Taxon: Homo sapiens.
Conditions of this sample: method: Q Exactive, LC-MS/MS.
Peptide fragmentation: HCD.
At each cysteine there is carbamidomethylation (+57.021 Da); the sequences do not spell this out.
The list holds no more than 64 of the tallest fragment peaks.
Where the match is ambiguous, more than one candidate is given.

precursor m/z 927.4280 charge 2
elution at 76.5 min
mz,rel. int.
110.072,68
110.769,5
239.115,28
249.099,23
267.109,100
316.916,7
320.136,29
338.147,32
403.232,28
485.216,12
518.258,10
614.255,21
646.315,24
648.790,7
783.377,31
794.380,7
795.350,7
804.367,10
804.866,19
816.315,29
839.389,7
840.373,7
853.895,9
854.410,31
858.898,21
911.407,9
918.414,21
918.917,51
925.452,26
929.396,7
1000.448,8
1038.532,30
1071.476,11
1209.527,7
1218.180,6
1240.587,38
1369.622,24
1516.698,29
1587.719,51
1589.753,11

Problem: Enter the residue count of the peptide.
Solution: Length: 16 residues.

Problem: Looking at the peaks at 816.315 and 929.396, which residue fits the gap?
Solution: The spacing of 113.081 matches leucine or isoleucine (L/I), whose residue mass is 113.084.

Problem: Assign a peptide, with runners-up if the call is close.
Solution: HEAFESDLAAHQDRVE (very high, 99%)

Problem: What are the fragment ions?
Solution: 403.232 = y3 | 518.258 = y4 | 646.315 = y5 | 783.377 = y6 | 854.410 = y7 | 925.452 = y8 | 1038.532 = y9 | 1240.587 = y11 | 1369.622 = y12 | 1516.698 = y13 | 1587.719 = y14 | 794.380 = y14^2+ | 858.898 = y15^2+ | 267.109 = b2 | 338.147 = b3 | 485.216 = b4 | 614.255 = b5 | 816.315 = b7 | 929.396 = b8 | 1000.448 = b9 | 1071.476 = b10 | 804.367 = b14^2+ | 853.895 = b15^2+ | 249.099 = b2-H2O | 320.136 = b3-H2O | 911.407 = b8-H2O | 795.350 = b14-H2O^2+ | 239.115 = a2 | 918.414 = precursor-H2O^2+ | 918.917 = precursor-NH3^2+ | 110.072 = imm. H | 804.866 = b14^2+ isotope

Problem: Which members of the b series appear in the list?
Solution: b2, b3, b4, b5, b7, b8, b9, b10, b14 and b15.

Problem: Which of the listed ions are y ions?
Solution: y3, y4, y5, y6, y7, y8, y9, y11, y12, y13, y14 and y15.

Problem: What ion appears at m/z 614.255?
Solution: Identity of m/z 614.255: b5 - the first 5 residues (HEAFE), charge 1+.

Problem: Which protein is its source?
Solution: Alpha-actinin-1 (ACTN1, P12814), residues 437 to 452; number of other genes with the same peptide: 3.